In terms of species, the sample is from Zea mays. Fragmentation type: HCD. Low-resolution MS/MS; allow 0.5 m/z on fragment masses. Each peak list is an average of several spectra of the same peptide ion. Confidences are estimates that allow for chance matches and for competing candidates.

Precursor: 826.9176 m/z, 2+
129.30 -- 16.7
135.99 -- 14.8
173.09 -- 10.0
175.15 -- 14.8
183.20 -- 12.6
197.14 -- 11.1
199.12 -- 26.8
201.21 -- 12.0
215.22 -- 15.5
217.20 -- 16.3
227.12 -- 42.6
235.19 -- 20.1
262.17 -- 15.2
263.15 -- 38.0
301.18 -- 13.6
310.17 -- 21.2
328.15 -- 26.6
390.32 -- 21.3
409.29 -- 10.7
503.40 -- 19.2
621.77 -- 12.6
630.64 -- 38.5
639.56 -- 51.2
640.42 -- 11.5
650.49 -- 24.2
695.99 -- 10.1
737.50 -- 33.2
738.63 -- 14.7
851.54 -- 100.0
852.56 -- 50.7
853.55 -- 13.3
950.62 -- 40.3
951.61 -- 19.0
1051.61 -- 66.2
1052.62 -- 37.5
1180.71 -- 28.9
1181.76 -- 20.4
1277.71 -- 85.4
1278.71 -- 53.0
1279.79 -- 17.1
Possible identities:
#1 FDLPETVNSFIQSR 0.99
PTMs: none
Chemical formula: C74H113N19O24
Intensity explained: 72%
Order not shown by the fragments: F1-D2
Matched peaks:
175.15 y1
235.19 a2
262.17 y2
263.15 b2
390.32 y3
503.40 y4
630.64 y11-H2O++
639.56 y11++
650.49 y5
695.99 y12++
737.50 y6
738.63 y6 13C
851.54 y7
852.56 y7 13C
950.62 y8
951.61 y8 13C
1051.61 y9
1052.62 y9 13C
1180.71 y10
1181.76 y10 13C
1277.71 y11
1278.71 y11 13C